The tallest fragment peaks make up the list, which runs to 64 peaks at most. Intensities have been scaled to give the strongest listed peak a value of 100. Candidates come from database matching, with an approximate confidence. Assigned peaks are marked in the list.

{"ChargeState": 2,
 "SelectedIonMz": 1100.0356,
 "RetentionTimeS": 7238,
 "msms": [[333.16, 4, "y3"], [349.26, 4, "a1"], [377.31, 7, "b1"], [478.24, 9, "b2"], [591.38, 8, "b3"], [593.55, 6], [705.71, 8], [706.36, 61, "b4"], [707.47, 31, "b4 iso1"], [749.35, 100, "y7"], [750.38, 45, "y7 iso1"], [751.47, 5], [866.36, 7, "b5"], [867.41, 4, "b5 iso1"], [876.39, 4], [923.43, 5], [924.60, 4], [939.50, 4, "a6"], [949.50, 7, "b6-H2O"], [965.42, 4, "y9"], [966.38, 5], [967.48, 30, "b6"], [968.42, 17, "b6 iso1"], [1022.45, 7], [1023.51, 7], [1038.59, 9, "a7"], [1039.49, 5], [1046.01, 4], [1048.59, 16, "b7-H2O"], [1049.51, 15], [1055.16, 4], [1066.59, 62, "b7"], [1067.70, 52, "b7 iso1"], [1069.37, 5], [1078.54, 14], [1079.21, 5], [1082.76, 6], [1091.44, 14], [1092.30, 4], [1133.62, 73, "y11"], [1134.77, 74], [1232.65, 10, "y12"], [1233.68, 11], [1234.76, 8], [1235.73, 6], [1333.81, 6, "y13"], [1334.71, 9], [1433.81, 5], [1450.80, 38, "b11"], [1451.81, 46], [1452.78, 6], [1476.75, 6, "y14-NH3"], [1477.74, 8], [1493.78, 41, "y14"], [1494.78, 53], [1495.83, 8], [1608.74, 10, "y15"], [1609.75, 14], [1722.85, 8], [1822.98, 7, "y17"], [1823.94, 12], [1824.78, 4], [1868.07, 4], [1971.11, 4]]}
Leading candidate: [+229.1629]-FTLDC[+57.0215]TVPATDGVMEASR (confidence 99%)
Theoretical neutral mass: 2198.0550 Da
Bonds covered: 10 of 17
Organism: Paratrimastix pyriformis
Neutral mass: 2198.057 Da
Residues the ladder does not order: P8-A9, T10-D11, G12-E15, A16-R18

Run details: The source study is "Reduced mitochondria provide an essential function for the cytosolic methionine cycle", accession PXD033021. The sample analysed here came from Paratrimastix pyriformis. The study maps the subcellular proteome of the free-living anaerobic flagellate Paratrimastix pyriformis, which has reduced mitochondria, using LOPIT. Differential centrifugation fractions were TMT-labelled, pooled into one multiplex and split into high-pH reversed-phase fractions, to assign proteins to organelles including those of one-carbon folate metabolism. Conditions of this sample: material: cells; tmt channels: differential centrifugation subcellular fractions (LOPIT). Digestion: trypsin. The fragmentation method was CID, and the measurements were made on Orbitrap Fusion. Fragments were measured at unit resolution, so match them within 0.5 m/z.